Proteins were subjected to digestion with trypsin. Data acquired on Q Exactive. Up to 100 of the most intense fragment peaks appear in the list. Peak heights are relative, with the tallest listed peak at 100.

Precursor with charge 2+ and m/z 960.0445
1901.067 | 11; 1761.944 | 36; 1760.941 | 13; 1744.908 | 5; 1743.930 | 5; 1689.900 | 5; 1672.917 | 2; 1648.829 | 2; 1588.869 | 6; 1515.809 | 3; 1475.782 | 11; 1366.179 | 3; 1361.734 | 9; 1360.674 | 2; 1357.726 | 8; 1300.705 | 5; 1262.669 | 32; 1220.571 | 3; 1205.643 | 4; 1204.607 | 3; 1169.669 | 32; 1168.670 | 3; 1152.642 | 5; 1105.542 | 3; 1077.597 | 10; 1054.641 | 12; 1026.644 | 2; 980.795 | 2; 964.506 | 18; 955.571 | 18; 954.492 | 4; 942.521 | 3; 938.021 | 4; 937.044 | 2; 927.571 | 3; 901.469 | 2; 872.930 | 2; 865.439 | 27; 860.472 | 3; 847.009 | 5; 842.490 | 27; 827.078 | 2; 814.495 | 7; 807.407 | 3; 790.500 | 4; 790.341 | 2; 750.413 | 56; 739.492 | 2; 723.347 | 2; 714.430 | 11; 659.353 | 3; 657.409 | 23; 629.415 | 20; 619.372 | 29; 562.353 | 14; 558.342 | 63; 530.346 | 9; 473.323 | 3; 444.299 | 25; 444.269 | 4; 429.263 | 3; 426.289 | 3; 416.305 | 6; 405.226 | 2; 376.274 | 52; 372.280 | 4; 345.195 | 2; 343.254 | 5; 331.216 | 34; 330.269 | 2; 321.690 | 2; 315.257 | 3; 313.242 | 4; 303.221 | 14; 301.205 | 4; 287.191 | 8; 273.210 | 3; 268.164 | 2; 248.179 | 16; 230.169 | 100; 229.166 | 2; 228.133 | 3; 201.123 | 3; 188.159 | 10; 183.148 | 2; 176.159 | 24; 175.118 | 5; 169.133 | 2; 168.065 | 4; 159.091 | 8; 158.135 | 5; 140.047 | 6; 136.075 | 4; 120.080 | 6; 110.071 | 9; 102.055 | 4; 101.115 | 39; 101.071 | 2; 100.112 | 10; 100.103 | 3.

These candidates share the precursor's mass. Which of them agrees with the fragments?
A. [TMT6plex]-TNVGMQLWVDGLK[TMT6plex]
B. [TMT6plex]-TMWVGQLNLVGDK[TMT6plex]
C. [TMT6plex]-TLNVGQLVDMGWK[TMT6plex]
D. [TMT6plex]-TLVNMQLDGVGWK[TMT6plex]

The answer is C. Matches (b and y ions) = 3 for A, 4 for B, 23 for C and 11 for D.

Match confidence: 99%
Explained peaks: {"101.07": "Q immonium", "159.09": "W immonium", "228.13": "LN internal", "230.17": "intact tag", "303.22": "a(1)", "331.22": "b(1)", "376.27": "y(1)", "416.31": "a(2)", "426.29": "b(2)-18", "444.30": "b(2)", "530.35": "a(3)", "558.34": "b(3)", "562.35": "y(2)", "619.37": "y(3)", "629.42": "a(4)", "657.41": "b(4)", "714.43": "b(5)", "750.41": "y(4)", "814.50": "a(6)", "842.49": "b(6)", "865.44": "y(5)", "927.57": "a(7)", "955.57": "b(7)", "964.51": "y(6)", "1026.64": "a(8)", "1054.64": "b(8)", "1077.60": "y(7)", "1152.64": "b(9)-17", "1169.67": "b(9)", "1205.64": "y(8)", "1262.67": "y(9)", "1300.71": "b(10)", "1357.73": "b(11)", "1361.73": "y(10)", "1475.78": "y(11)", "1588.87": "y(12)"}